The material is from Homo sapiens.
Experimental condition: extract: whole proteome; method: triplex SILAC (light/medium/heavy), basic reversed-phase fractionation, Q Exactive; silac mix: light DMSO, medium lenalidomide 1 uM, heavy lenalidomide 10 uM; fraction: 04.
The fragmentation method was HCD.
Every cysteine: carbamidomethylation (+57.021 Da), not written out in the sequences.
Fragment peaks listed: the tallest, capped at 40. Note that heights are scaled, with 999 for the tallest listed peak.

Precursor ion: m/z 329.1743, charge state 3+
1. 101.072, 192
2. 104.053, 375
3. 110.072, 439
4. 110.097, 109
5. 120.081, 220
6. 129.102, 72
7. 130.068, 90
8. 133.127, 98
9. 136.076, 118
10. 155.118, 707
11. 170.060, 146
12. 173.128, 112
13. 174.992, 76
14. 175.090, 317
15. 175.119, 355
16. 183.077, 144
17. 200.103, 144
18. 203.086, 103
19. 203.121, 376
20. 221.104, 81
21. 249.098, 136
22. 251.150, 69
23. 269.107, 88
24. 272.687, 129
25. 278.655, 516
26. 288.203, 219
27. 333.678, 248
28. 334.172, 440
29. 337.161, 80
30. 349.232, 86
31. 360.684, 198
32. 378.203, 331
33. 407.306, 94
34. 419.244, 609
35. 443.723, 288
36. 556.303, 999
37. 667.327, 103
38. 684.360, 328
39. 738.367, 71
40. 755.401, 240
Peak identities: 175.119 y1, 288.203 y2, 419.244 y3, 556.303 y4, 278.655 y4²⁺, 684.360 y5, 755.401 y6, 378.203 y6²⁺, 443.723 y7²⁺, 334.172 y5-NH3²⁺, 738.367 y6-NH3, 203.121 a2, 175.090 internal MA-CO, 200.103 internal AQ, 203.086 internal MA, 269.107 internal HM, 337.161 internal AQH, 101.072 imm Q, 104.053 imm M, 110.072 imm H
Assignment: VMAQHMIR
Posterior probability: 99%
Other candidates: none
Modifications: none
Elemental formula: C41H72N14O10S2
Theoretical neutral mass: 984.4997 Da
Error: +1.4 ppm
Explained intensity: 68%
Backbone bonds with an ion: 7 of 7
Protein: Large proline-rich protein BAG6 (BAG6, P46379)
Residues: 167-174
Species: Homo sapiens
Observed mass: 984.501 Da
Order taken from the database: none